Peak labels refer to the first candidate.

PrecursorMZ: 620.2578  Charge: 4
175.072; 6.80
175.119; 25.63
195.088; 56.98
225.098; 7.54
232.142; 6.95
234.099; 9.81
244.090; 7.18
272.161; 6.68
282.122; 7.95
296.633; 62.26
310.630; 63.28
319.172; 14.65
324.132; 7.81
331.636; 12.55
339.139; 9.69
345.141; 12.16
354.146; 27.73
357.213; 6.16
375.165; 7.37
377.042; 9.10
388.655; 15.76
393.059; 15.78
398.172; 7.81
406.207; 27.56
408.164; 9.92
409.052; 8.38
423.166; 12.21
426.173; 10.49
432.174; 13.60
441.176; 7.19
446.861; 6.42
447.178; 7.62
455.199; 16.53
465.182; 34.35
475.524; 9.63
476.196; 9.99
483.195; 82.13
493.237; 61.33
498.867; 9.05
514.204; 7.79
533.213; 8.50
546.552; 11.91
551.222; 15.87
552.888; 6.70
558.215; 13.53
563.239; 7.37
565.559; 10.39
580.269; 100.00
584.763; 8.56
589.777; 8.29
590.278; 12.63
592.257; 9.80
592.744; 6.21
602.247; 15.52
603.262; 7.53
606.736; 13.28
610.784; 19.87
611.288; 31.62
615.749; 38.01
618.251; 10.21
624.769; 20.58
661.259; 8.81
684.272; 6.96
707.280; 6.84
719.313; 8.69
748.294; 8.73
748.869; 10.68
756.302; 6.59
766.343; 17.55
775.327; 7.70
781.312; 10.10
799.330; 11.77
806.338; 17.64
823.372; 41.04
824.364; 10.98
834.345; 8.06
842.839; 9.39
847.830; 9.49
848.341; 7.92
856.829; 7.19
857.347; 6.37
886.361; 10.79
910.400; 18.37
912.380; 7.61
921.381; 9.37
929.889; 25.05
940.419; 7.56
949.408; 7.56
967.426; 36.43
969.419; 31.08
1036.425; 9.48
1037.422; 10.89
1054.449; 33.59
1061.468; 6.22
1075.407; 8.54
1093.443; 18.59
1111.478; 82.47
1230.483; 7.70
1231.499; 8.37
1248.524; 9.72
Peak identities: 175.119 is y1 +R | 232.142 is y2 +G | 319.172 is y3 +S | 406.207 is y4 +S | 493.237 is y5 +S | 580.269 is y6 +S | 766.343 is y7 +W | 823.372 is y8 +G | 910.400 is y9 +S | 967.426 is y10 +G | 1054.449 is y11 +S | 1111.478 is y12 +G | 1248.524 is y13 +H | 624.769 is y13++ | 799.330 is y16++ +YGQ(deam) | 842.839 is y17++ +S | 886.361 is y18++ +S | 929.889 is y19++ +S | 195.088 is b2 +HG | 282.122 is b3 +S | 339.139 is b4 +G | 426.173 is b5 +S | 483.195 is b6 +G | 310.630 is b7++ +H | 707.280 is b8 +S | 354.146 is b8++ | 441.176 is b10++ +SS | 551.222 is b12++ +YG | 1230.483 is b13 +Q(deam) | 615.749 is b13++ | 684.272 is b14++ +H | 475.524 is b15+++ +G | 756.302 is b16++ +S | 856.829 is b19++ +GSG | 563.239 is y6-NH3 | 375.165 is y7-NH3++ | 806.338 is y8-NH3 | 949.408 is y10-H2O | 1036.425 is y11-H2O | 1037.422 is y11-NH3 | 1231.499 is y13-NH3 | 834.345 is y17-NH3++ | 921.381 is y19-NH3++ | 408.164 is b5-H2O | 465.182 is b6-H2O | 602.247 is b7-H2O | 345.141 is b8-H2O++ | 388.655 is b9-H2O++ | 432.174 is b10-H2O++ | 606.736 is b13-H2O++ | 847.830 is b19-H2O++ | 455.199 is a6 | 175.072 is int SS | 225.098 is int HS | 324.132 is int GQ(deam)H
Best hit: HGSGSGHSSSYGQ(deam)HGSGSGWSSSSGR
Confidence: 0.98
Mods: deamidation on Q13
Elemental formula: C98H140N36O41
Calculated mass: 2476.9977 Da
Share of listed intensity explained: 69%
Bonds covered: 23 of 25
Protein match: Hornerin (HRNR, Q86YZ3)
Organism: Homo sapiens
Residues whose order the peaks leave open: H1-G2, Y11-G12

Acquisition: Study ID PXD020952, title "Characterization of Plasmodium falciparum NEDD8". Origin (species): Plasmodium falciparum D10. Recorded for this sample: strain: D10; material: asexual erythrocytic stage parasites (saponin-isolated); treatment: anti-HA immunoprecipitation; medium: RPMI1640-albumax in human erythrocytes; time: asynchronous culture; extract: anti-HA immunoprecipitate, in-gel trypsin digest. Cleaved with trypsin. The mass spectrometer used was Q Exactive HF, with HCD as the fragmentation method.